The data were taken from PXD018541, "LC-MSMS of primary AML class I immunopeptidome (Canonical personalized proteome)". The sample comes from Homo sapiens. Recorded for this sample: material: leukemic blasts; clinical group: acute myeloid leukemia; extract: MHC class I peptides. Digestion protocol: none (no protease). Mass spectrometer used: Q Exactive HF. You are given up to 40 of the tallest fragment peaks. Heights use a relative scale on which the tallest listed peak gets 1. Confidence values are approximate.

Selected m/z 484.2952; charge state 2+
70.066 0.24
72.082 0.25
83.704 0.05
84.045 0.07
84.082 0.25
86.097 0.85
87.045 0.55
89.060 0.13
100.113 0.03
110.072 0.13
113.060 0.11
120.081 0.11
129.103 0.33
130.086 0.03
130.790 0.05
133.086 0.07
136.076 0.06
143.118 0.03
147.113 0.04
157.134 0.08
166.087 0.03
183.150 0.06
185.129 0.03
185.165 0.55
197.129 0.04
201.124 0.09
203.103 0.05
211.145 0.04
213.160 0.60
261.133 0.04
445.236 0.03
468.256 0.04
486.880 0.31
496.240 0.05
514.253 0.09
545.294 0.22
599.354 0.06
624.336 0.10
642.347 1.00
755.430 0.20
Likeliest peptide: IVIPPATEK [0.99]
Calculated mass: 966.5750 Da | Error: +0.9 ppm | Bond coverage: 4 of 8 | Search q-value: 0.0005 | Protein: Uncharacterized protein C3orf38 (C3orf38, Q5JPI3) | Position in protein: 80-88 | Observed mass: 966.576 Da | Order not shown by the fragments: I1-V2, P5-E8
Fragment annotation:
642.347  y6
86.097  immonium L/I
213.160  b2
185.165  a2
129.103  y1-H2O
72.082  immonium V
84.082  immonium K-NH3
70.066  immonium P
545.294  y5
755.430  y7
624.336  y6-H2O
84.045  immonium E-H2O
183.150  IP-CO internal
496.240  PPATE internal
147.113  y1
211.145  IP internal
130.086  y1-NH3